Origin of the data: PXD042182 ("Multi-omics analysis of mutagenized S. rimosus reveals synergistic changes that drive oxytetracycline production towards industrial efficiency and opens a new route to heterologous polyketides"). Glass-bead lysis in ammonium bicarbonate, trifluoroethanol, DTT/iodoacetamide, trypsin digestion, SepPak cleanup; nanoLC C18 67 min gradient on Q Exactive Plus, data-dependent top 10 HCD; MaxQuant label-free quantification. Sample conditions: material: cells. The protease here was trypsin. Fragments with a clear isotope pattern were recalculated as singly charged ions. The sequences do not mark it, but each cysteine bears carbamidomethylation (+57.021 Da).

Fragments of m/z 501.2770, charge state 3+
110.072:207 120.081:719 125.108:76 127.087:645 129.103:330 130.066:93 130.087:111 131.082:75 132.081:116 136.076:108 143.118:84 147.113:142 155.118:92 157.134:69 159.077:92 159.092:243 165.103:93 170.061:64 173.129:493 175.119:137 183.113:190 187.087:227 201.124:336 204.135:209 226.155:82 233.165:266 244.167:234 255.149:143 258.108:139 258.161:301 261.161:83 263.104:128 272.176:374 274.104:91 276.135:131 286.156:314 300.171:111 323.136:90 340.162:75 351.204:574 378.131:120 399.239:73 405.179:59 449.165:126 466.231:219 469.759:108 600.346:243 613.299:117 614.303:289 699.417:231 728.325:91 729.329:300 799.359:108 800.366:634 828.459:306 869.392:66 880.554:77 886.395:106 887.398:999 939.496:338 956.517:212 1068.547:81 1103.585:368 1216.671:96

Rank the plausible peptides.
VWLFQEVNNKPK - secure, 98%

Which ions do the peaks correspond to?
120.081 [Imm-F] | 129.103 [y1-H2O+] | 130.087 [y1-NH3+] | 147.113 [y1+] | 159.092 [Imm-W] | 226.155 [y2-H2O+] | 244.167 [y2+] | 258.161 [a2+] | 286.156 [b2+] | 399.239 [b3+] | 405.179 [int FQE] | 469.759 [y8-H2O++] | 600.346 [y5+] | 699.417 [y6+] | 828.459 [y7+] | 939.496 [y8-NH3+] | 956.517 [y8+] | 1103.585 [y9+] | 1216.671 [y10+]

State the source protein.
ABC transporter-binding protein (SRIMR7_25510, A0ABY3Z5F7), residues 44 to 55.

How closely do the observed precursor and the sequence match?
With a calculated m/z of 501.2769, the error comes to +0.2 ppm.

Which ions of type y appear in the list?
y1, y2, y5, y6, y7, y8, y9 and y10.